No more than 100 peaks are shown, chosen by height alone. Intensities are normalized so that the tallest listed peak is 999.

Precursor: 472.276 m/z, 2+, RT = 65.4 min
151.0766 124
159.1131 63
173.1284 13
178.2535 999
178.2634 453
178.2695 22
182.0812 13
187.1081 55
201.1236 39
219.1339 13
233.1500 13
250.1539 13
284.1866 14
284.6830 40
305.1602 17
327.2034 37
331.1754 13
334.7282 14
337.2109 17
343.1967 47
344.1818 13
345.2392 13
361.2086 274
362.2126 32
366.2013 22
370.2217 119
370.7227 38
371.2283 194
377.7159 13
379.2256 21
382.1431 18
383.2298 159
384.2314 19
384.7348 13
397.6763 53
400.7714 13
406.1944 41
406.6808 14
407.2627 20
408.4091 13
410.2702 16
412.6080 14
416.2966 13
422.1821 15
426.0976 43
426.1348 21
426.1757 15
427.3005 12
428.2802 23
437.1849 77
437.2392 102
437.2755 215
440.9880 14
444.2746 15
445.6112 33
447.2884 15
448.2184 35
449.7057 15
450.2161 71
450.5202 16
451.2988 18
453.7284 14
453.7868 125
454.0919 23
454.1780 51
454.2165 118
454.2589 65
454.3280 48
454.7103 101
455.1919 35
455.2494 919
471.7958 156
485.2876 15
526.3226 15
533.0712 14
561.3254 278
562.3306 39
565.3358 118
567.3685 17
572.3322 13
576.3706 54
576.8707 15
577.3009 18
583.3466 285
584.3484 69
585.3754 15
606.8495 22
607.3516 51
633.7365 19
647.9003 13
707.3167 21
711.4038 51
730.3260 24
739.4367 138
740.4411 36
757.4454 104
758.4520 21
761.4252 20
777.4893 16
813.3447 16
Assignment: SVPVSLQTL - secure
Modifications: none; Bond coverage: 4 of 8; Source protein: WD repeat-containing protein WRAP73 (WRAP73, Q9P2S5); Position in protein: 312-320; Organism: Homo sapiens; Order not fixed by the main ion series: S1-V2, P3-V4, S5-L6, T8-L9
Explained peaks: 159.1131 a(2)+, 187.1081 b(2)+, 233.1500 y(2)+, 343.1967 y(3)-H2O+, 344.1818 y(3)-NH3+, 361.2086 y(3)+, 362.2126 y(3)+ iso1, 383.2298 b(4)+, 384.2314 b(4)+ iso1, 561.3254 y(5)+, 562.3306 y(5)+ iso1, 565.3358 b(6)-H2O+, 583.3466 b(6)+, 584.3484 b(6)+ iso1, 711.4038 b(7)+, 739.4367 y(7)-H2O+, 740.4411 y(7)-H2O+ iso1, 757.4454 y(7)+, 758.4520 y(7)+ iso1

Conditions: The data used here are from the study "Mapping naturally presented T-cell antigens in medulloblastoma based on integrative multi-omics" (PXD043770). The specimen is from Homo sapiens. Recorded for this sample: material: brain tumor tissue; clinical group: medulloblastoma; extract: HLA class I immunoprecipitation (W6/32). Prep note: protease digestion skipped. Mass spectrometer: Orbitrap Fusion Lumos. Fragmentation method: CID.